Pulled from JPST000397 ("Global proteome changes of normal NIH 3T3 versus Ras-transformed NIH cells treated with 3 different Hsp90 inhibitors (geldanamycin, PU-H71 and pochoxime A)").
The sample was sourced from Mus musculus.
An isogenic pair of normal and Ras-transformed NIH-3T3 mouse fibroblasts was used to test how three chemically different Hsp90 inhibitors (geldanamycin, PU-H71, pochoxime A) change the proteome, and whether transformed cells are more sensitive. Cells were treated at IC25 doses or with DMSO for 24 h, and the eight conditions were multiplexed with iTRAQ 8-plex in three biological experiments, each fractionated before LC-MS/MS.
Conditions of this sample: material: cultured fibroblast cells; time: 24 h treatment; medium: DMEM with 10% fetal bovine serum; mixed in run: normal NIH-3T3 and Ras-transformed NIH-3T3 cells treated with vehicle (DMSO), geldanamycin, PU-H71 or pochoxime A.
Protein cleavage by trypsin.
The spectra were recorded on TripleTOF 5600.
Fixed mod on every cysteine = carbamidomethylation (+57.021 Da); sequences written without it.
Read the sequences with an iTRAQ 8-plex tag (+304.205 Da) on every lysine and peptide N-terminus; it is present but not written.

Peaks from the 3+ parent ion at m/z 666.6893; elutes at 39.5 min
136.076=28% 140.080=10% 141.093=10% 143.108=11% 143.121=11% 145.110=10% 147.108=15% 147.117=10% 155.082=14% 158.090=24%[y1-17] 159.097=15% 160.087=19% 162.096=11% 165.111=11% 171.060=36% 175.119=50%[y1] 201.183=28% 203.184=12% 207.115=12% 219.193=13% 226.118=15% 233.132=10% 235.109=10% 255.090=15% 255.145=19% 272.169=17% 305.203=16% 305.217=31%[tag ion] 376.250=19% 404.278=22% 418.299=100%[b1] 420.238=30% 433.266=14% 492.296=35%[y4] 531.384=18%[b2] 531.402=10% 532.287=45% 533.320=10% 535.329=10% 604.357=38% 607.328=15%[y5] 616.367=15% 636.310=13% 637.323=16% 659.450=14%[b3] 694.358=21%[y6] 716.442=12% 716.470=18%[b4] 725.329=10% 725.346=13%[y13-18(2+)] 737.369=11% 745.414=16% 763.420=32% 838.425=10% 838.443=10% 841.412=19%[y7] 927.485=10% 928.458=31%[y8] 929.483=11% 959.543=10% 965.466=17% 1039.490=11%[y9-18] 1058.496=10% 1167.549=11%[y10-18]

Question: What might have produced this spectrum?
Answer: IIQGPQESFSDFVAR
Probability correct: 0.99
Not ruled out: none in contention

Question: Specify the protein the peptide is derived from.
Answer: IgE-binding protein (Iap, P03975), residues 364 to 378; it is shared, with other genes numbering 1.

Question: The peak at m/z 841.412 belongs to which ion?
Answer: It is y7 at m/z 841.412: the last 7 residues (FSDFVAR), charge 1+.